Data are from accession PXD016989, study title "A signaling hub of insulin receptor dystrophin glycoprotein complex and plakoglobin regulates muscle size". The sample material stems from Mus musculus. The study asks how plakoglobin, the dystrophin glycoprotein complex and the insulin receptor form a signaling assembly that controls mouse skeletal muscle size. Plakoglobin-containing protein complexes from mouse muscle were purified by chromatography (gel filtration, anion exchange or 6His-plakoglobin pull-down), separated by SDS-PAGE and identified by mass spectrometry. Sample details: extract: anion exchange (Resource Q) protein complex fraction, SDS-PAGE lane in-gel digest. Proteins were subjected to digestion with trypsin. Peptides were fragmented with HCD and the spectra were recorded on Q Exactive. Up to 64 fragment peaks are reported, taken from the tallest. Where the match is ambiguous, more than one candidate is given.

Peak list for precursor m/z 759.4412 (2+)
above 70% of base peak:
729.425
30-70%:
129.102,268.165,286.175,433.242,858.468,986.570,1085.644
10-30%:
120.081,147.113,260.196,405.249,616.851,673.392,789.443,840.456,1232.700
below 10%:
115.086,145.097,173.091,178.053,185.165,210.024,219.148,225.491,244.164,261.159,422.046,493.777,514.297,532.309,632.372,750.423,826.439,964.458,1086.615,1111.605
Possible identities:
1. ATIFVKEPPQFIK (confidence 0.99)
Monoisotopic mass: 1516.8654 Da | Precursor mass error: +1.6 ppm | Share of listed intensity explained: 90% | From protein: Titin (Ttn, A2ASS6) | Location: 5741-5753 | Stretches of unproven order: A1-T2, P9-Q10
Marked peaks: immonium F = 120.081, y_1-H2O = 129.102, a_2 = 145.097, y_1 = 147.113, b_2 = 173.091, y_2 = 260.196, int IF = 261.159, b_3-H2O = 268.165, b_3 = 286.175, a_4 = 405.249, b_4 = 433.242, y_8^2 = 493.777, b_5-H2O = 514.297, b_5 = 532.309, y_10^2 = 616.851, y_5 = 632.372, y_11^2 = 673.392, y_6 = 729.425, precursor-H2O^2 = 750.423, b_7 = 789.443, y_7-H2O = 840.456, y_7 = 858.468, y_8 = 986.570, y_9 = 1085.644, b_10 = 1111.605, y_10 = 1232.700